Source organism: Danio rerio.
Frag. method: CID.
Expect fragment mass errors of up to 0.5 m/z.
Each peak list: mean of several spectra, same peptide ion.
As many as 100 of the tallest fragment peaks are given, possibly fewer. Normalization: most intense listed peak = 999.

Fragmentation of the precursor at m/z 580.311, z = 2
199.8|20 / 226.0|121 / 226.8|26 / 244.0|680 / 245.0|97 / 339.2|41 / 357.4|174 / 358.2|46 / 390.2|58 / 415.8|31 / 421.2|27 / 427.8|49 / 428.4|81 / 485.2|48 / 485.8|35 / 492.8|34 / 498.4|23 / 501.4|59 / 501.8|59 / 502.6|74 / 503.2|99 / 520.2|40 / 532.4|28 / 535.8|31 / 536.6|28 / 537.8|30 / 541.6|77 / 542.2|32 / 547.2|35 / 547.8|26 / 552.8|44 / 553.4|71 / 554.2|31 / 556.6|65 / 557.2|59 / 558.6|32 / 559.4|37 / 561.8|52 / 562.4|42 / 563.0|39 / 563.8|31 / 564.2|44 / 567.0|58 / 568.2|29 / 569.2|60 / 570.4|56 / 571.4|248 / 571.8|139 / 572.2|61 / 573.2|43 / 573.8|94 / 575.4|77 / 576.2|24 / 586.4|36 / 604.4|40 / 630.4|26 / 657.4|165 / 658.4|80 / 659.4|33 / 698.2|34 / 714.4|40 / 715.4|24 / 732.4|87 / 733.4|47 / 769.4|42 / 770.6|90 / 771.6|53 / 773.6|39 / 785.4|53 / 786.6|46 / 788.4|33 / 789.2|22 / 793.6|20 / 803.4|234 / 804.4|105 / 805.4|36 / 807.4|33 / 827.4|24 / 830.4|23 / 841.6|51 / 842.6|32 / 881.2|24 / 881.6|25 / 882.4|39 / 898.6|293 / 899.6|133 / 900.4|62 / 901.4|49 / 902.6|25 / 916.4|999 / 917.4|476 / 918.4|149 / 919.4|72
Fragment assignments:
916.4 → b9
244.0 → y2
917.4 → b9 M+1
898.6 → b9-H2O
571.4 → prec-H2O++
803.4 → b8
357.4 → y3
657.4 → y6
899.6 → b9-H2O M+1
804.4 → b8 M+1
503.2 → b5
770.6 → y7
732.4 → b7
428.4 → y4
658.4 → y6 M+1
390.2 → b4
771.6 → y7 M+1
785.4 → b8-H2O
841.6 → y8
485.2 → b5-H2O
733.4 → b7 M+1
358.2 → y3 M+1
604.4 → b6
714.4 → b7-H2O
842.6 → y8 M+1
Leading candidate: ASC[+57.0215]ALTQAIPK
Probability correct: 0.99
Share of listed intensity explained: 59%; Stretches of unproven order: A1-C3, P10-K11